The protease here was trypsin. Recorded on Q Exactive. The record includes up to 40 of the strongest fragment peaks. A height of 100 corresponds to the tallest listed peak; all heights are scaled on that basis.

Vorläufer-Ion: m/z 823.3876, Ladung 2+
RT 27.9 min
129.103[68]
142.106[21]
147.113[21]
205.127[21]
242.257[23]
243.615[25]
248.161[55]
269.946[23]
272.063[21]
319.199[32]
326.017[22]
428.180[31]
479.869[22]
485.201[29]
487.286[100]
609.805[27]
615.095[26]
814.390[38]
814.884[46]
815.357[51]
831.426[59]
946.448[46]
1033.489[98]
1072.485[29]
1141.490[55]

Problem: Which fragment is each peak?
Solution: 147.113 = y1; 248.161 = y2; 319.199 = y3; 487.286 = y5; 831.426 = y9; 946.448 = y10; 1033.489 = y11; 609.805 = y13^2+; 428.180 = b4; 485.201 = b5; 815.357 = b8; 129.103 = y1-H2O; 1141.490 = b12-H2O; 814.390 = prec-H2O^2+; 814.884 = prec-NH3^2+

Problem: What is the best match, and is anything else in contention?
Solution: {"(pyro)-QSTQGKSDGEASPAATK": 0.99}